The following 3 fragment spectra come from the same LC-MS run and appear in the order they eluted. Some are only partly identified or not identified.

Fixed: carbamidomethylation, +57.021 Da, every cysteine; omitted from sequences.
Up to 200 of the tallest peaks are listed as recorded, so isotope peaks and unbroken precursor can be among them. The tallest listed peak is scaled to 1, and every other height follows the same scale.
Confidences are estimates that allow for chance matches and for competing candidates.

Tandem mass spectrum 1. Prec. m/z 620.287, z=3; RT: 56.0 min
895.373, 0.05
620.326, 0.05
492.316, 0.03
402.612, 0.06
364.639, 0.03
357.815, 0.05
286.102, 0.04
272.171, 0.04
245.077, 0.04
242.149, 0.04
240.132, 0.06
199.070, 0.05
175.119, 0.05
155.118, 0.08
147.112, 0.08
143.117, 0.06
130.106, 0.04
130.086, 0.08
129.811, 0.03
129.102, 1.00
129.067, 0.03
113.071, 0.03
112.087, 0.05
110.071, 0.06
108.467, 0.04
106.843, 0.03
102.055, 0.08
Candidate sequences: not identified
Precursor neutral mass: 1857.839 Da

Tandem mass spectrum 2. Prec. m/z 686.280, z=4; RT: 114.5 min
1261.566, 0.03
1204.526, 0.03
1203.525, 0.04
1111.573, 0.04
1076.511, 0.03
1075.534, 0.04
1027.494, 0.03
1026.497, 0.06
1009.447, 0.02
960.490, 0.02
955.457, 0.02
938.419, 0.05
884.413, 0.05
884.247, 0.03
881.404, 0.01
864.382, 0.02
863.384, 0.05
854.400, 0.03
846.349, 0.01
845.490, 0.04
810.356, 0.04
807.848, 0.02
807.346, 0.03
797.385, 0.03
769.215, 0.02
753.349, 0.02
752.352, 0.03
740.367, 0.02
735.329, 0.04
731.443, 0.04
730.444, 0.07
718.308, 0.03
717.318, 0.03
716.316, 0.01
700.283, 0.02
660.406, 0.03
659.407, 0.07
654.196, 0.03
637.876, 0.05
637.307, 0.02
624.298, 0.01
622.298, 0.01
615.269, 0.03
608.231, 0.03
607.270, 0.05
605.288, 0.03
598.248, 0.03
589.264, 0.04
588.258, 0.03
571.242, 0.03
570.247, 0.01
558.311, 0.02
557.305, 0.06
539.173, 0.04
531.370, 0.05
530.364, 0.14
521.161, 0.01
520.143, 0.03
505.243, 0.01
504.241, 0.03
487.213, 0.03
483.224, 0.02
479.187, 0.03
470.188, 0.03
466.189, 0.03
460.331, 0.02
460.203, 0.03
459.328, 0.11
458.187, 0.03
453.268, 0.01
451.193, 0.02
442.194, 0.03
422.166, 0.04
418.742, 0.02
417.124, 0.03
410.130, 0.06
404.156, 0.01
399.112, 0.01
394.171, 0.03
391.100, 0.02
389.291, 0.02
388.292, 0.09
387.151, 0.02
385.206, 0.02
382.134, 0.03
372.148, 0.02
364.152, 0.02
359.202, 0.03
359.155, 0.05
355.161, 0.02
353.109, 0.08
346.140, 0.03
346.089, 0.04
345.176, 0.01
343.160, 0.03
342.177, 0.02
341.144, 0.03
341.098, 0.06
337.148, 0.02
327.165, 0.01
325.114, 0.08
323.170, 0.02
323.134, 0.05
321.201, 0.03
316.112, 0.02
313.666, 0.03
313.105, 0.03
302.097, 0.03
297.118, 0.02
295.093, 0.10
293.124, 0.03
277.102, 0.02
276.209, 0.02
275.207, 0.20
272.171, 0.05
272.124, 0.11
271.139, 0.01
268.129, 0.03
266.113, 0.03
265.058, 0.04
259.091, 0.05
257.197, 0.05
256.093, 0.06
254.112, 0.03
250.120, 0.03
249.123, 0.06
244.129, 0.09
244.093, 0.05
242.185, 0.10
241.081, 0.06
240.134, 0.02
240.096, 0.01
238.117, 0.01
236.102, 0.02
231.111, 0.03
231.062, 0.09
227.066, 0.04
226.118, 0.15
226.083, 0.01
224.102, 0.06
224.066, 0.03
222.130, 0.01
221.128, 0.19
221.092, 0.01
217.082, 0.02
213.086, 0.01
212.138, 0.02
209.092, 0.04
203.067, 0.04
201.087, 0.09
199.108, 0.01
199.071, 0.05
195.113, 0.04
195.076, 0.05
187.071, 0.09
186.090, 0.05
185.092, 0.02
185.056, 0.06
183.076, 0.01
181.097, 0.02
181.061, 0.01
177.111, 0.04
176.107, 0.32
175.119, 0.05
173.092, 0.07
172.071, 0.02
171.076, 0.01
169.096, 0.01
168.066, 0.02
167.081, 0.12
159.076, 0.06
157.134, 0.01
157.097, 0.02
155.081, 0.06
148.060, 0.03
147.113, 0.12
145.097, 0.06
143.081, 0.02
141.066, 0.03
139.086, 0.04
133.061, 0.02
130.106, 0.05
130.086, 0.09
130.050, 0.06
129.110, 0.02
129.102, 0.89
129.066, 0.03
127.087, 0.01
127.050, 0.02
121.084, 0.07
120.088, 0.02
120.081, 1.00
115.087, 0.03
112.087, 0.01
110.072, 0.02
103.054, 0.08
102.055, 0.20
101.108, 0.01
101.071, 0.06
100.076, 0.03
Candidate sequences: no peptide assigned
Precursor neutral mass: 2741.091 Da

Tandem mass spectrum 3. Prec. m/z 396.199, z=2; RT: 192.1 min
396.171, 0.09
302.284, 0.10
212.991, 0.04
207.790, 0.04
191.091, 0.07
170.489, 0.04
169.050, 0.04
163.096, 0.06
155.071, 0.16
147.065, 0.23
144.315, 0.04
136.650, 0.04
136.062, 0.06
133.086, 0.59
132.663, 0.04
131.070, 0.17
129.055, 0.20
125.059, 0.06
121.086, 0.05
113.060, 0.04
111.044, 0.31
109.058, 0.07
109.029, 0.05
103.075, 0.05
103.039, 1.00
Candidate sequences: unknown
Precursor neutral mass: 790.383 Da

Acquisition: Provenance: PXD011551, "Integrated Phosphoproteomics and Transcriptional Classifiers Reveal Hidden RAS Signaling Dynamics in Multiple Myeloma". Source species: Homo sapiens. The sample: health: multiple myeloma; strain: MM.1S; extract: phosphopeptide enrichment (Fe3+-IMAC). The peptides result from digestion with trypsin. The measurements used Q Exactive Plus as the mass spectrometer and HCD for fragmentation.